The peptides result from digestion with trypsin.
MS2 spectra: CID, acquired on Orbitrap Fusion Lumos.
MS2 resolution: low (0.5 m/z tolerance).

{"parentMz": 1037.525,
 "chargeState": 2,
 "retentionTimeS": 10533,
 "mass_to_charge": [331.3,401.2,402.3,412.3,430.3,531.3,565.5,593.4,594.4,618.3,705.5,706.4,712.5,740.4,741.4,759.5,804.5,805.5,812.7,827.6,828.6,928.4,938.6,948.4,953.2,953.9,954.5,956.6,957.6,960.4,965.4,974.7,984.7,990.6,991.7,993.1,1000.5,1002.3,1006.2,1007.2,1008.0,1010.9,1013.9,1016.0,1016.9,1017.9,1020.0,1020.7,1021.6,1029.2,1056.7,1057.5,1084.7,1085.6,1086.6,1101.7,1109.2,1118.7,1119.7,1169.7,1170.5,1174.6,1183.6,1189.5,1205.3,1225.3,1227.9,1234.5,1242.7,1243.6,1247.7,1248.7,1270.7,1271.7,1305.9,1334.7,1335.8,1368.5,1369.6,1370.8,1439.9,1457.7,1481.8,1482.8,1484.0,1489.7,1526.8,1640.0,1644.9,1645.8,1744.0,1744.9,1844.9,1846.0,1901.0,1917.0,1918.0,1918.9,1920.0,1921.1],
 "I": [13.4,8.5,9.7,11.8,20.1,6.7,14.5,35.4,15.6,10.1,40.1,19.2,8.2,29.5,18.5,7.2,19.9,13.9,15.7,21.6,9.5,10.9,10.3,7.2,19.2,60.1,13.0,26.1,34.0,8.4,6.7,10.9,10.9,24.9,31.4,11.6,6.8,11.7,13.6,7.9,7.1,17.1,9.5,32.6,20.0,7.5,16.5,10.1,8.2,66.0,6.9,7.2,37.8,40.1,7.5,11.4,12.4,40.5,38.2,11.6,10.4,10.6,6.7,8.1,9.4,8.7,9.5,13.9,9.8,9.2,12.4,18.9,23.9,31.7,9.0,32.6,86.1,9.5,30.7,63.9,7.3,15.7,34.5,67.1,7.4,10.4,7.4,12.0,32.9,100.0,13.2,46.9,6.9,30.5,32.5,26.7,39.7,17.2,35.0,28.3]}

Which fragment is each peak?
y4+ (531.3), y5+ (618.3), y6+ (705.5), y7+ (804.5), y8+ (990.6), y9+ (1118.7), y10+ (1247.7), y11+ (1334.7), y12+ (1481.8), y13+ (1644.9), y14+ (1744.0), b1+ (331.3), b2+ (430.3), b3+ (593.4), b4+ (740.4), b5+ (827.6), b6+ (956.6), b7+ (1084.7), b8+ (1270.7), b9+ (1369.6), y3-NH3+ (401.2), b2-H2O+ (412.3), b6-H2O+ (938.6), b10-NH3+ (1439.9), b11-NH3+ (1526.8), b12-NH3+ (1640.0), a2+ (402.3), a3+ (565.5), a4+ (712.5), a7+ (1056.7), a8+ (1242.7), b3+ isotope (594.4), y6+ isotope (706.4), b4+ isotope (741.4), b5+ isotope (828.6)

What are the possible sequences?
{"[TMT6plex]-TVYFSEQWVSSLNER": "99%"}

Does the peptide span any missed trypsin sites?
None were missed.

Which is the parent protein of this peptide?
Kinesin-like protein KIF11 (KIF11, P52732), residues 826 to 840.

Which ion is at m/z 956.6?
Identity of m/z 956.6: b6+ - the first 6 residues (TVYFSE), charge 1+.

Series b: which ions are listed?
b1, b2, b3, b4, b5, b6, b7, b8 and b9.